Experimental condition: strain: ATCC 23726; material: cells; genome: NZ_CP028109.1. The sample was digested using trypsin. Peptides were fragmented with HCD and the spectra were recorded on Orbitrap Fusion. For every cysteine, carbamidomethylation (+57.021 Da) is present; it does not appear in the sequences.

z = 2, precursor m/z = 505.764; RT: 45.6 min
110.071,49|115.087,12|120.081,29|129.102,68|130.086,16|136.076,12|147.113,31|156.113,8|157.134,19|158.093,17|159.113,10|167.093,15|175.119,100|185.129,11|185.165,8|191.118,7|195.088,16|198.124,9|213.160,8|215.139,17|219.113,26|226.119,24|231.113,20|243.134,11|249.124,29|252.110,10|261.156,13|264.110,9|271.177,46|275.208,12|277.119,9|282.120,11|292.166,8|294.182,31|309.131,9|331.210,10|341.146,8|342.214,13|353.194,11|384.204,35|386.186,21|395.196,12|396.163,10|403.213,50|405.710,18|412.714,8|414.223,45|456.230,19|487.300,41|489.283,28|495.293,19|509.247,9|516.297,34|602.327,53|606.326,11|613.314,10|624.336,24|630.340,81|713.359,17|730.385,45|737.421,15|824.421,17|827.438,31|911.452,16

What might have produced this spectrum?
VSGHNLPMR
Confidence in the match: 99%

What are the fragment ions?
y(1) = 175.12 | y(3) = 403.21 | y(4) = 516.30 | y(5) = 630.34 | y(6)++ = 384.20 | y(7) = 824.42 | y(7)++ = 412.71 | y(8) = 911.45 | y(8)++ = 456.23 | y(1)-NH3 = 158.09 | y(3)-NH3 = 386.19 | y(5)-NH3 = 613.31 | b(3)-H2O = 226.12 | a(2) = 159.11 | internal SGH-H2O = 264.11 | internal SGH = 282.12 | internal GHN = 309.13 | internal SGHN = 396.16 | immonium H = 110.07

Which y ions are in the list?
y1, y3, y4, y5, y6, y7 and y8.